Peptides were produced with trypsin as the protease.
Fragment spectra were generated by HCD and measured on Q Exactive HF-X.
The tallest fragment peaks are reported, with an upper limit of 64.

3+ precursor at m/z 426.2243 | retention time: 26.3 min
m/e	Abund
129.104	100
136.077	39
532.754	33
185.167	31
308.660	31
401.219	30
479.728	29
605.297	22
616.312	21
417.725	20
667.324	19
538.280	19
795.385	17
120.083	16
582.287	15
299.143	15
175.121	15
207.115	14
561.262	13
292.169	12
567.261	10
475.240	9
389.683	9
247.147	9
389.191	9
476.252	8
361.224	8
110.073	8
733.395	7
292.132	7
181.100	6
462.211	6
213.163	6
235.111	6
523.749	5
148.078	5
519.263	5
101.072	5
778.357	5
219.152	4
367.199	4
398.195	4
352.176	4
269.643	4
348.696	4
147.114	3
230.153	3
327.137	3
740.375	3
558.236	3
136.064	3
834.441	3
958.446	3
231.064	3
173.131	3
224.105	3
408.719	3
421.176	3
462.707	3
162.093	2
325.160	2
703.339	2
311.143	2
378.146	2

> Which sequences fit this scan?
LVDDTKEDVSR, probability 99%

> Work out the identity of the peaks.
y9^2 532.754, a2 185.167, y5 605.297, y7^2 417.725, y10^2 582.287, y1 175.121, y8^2 475.240, y4 476.252, y3 361.224, y6 733.395, b2 213.163, y9-H2O^2 523.749, y6^2 367.199, y7 834.441, y7-H2O^2 408.719

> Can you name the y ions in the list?
y1, y3, y4, y5, y6, y7, y8, y9 and y10.